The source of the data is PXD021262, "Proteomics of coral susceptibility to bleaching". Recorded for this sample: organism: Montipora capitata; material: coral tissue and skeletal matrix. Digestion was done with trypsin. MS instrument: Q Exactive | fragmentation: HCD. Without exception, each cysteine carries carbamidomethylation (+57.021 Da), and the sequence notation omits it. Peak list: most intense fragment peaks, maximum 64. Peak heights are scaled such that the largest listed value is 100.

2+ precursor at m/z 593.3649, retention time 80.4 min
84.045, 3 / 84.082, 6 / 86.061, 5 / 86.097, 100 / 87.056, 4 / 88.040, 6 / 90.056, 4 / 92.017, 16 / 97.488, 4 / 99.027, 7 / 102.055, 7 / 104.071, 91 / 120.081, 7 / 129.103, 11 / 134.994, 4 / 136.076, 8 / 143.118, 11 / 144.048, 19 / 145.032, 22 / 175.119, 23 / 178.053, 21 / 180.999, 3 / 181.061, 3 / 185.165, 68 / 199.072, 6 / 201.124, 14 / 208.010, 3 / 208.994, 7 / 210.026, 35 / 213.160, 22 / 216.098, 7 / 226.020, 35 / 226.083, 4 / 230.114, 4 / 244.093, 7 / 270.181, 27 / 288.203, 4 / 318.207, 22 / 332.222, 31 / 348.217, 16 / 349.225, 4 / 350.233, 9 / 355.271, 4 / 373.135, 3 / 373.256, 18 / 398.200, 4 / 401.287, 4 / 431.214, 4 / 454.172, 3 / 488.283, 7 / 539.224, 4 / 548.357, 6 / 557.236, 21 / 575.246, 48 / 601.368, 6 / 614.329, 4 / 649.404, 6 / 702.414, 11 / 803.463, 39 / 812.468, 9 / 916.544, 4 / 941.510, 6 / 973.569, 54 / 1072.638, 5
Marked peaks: 86.097 = imm(L/I); 88.040 = imm(D); 175.119 = y1; 185.165 = a2; 213.160 = b2; 270.181 = b3; 373.256 = y3; 431.214 = int(TTLD); 488.283 = y4; 601.368 = y5; 702.414 = y6; 803.463 = y7; 916.544 = y8; 973.569 = y9; 1072.638 = y10
Top candidate: IVGITTLDVVR (99%)
Mods: none
Formula: C53H96N14O16
Theoretical neutral mass: 1184.7129 Da
Error: +2.0 ppm
Matched intensity: 40%
Cleavages seen: 9 of 10
Order not shown by the fragments: none